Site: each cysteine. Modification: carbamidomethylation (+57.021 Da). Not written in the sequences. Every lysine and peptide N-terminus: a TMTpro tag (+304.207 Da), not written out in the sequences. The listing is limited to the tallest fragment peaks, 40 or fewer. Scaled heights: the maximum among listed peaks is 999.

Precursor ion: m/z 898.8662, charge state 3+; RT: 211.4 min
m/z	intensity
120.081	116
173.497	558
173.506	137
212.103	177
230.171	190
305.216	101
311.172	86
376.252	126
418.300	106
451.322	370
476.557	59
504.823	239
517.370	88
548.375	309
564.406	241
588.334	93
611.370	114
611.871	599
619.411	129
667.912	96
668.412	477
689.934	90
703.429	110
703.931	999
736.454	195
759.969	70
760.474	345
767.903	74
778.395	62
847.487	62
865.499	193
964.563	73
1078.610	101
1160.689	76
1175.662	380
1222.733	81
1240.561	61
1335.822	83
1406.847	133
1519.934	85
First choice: VKGDVDLALPNVEGDLK
Est. probability: 0.99
Modified residues: only the fixed ones | Calculated mass: 2693.5785 Da | Precursor mass error: -0.6 ppm | Share of listed intensity explained: 67% | Backbone bonds with an ion: 11 of 16 | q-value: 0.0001 | From protein: AHNAK nucleoprotein (Ahnak, E9Q616) | Residues: 4251-4267 | Observed mass: 2693.577 Da
Peaks accounted for:
451.32,y1 +K
564.41,y2 +L
736.45,y4 +GD
865.50,y5 +E
964.56,y6 +V
1078.61,y7 +N
1175.66,y8 +P
588.33,y8++
504.82,b4++
1222.73,b6 +VD
611.87,b6++
1335.82,b7 +L
668.41,b7++
1406.85,b8 +A
703.93,b8++
1519.93,b9 +L
760.47,b9++
847.49,y5-H2O
212.10,internal PN
311.17,internal PNV
305.22,whole tag

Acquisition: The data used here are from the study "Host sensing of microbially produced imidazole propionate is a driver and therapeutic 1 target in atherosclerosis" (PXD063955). Sampled organism(s): Mus musculus. The peptides come from proteins digested with trypsin. The fragmentation method was HCD, and the measurements were made on Orbitrap Fusion.